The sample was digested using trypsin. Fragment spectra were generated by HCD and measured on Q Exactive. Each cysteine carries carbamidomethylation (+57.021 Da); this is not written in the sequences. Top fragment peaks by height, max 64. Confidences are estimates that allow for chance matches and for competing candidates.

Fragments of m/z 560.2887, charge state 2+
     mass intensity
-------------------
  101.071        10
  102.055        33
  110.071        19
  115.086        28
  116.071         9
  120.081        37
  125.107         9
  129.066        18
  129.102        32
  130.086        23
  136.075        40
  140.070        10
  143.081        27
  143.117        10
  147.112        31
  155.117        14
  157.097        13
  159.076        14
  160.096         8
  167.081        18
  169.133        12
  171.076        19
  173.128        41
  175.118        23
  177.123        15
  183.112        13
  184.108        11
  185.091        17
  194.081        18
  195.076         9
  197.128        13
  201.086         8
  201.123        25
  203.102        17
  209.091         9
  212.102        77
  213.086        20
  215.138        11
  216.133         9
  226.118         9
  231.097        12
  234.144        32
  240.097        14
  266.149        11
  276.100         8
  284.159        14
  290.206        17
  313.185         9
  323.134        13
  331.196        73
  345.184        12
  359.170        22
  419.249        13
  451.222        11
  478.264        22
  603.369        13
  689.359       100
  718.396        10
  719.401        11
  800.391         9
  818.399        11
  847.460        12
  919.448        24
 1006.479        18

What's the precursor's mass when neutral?
1118.563 Da, found by subtracting 1.00728 from the m/z and multiplying the difference by 2.

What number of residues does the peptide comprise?
Residues: 10.

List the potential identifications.
LSTEPNFPSK (prob. 99%)

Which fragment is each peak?
102.055 immonium E | 120.081 immonium F | 129.102 y1-H2O+ | 130.086 y1-NH3+ | 147.112 y1+ | 157.097 internal PS-CO | 167.081 internal PS-H2O | 173.128 a2+ | 183.112 b2-H2O+ | 184.108 internal PN-CO | 185.091 internal PS | 201.123 b2+ | 203.102 internal TE-CO | 212.102 internal PN | 213.086 internal TE-H2O | 216.133 y2-H2O+ | 231.097 internal TE | 234.144 y2+ | 284.159 b3-H2O+ | 313.185 y3-H2O+ | 331.196 y3+ | 345.184 y6++ | 359.170 internal PNF | 451.222 y8-H2O++ | 478.264 y4+ | 689.359 y6+ | 800.391 y7-H2O+ | 818.399 y7+ | 919.448 y8+ | 1006.479 y9+

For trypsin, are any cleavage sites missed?
None present.